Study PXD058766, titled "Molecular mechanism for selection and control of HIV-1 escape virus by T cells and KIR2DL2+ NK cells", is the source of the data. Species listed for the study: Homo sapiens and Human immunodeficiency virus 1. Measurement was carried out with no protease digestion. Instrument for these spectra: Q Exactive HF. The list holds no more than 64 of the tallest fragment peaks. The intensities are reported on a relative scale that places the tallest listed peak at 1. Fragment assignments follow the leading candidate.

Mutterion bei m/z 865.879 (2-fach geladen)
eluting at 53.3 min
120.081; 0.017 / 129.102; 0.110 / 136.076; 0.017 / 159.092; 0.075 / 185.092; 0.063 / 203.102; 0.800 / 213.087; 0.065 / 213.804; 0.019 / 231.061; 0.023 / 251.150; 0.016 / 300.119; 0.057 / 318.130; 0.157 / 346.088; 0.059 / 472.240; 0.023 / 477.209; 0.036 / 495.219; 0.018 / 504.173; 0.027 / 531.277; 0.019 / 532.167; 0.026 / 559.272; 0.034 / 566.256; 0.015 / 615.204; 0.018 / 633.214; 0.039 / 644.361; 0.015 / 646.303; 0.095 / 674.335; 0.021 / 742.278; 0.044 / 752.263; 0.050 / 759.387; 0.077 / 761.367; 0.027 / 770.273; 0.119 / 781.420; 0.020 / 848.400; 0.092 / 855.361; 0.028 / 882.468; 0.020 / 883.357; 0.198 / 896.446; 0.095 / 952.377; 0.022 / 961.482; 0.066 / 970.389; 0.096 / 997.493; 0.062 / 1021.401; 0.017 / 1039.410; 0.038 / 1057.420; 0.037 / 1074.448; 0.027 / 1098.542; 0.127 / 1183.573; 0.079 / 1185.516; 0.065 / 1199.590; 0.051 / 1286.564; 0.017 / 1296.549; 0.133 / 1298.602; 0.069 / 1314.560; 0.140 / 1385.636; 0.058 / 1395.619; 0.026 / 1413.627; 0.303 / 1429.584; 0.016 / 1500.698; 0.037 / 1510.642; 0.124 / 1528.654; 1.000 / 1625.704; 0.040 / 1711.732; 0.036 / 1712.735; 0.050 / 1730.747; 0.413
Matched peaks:
203.102,y2
318.130,y3
674.335,y6
761.367,y7
848.400,y8
961.482,y9
1098.542,y10
1199.590,y11
1500.698,y13
231.061,b2
346.088,b3
532.167,b4
633.214,b5
770.273,b6
883.357,b7
970.389,b8
1057.420,b9
1185.516,b10
1314.560,b11
1413.627,b12
1528.654,b13
1625.704,b14
185.092,y2-H2O
300.119,y3-H2O
472.240,y9-H2O^2
615.204,b5-H2O
752.263,b6-H2O
952.377,b8-H2O
1039.410,b9-H2O
1296.549,b11-H2O
1395.619,b12-H2O
1510.642,b13-H2O
504.173,a4
742.278,a6
855.361,a7
1286.564,a11
1385.636,a12
1730.747,p
213.087,DP internal
251.150,HL internal
159.092,Imm-W
Proposed peptide: DDDWTHLSSKEVDPS (confident, 99%)
Modifications: none
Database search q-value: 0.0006
Protein's organism: Homo sapiens
Precursor neutral mass: 1729.743 Da
Residues whose order the peaks leave open: none